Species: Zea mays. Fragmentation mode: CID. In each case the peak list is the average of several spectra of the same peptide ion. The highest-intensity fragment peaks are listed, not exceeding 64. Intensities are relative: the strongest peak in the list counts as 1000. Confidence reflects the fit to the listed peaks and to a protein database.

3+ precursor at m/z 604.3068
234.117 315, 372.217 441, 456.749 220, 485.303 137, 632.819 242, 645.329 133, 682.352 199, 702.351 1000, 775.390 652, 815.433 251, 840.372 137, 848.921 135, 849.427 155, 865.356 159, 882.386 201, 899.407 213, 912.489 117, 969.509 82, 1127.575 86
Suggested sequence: NFWVHGTGPLGC(cam)LPQK
Conf.: 99%
Formula: C83H123N23O21S
Calculated monoisotopic mass: 1809.8985 Da
Bond coverage: 12 of 15
Residues whose order the peaks leave open: G6-T7, P14-K16
Peak labels:
m/z 702.351: y6
m/z 775.390: y14 2+
m/z 372.217: y3
m/z 234.117: a2
m/z 815.433: y7
m/z 632.819: y12 2+
m/z 456.749: y8 2+
m/z 899.407: b8
m/z 882.386: b8-NH3
m/z 682.352: y13 2+
m/z 849.427: y15 2+ M+1
m/z 485.303: y4
m/z 848.921: y15 2+
m/z 645.329: y5
m/z 912.489: y8
m/z 1127.575: y11
m/z 969.509: y9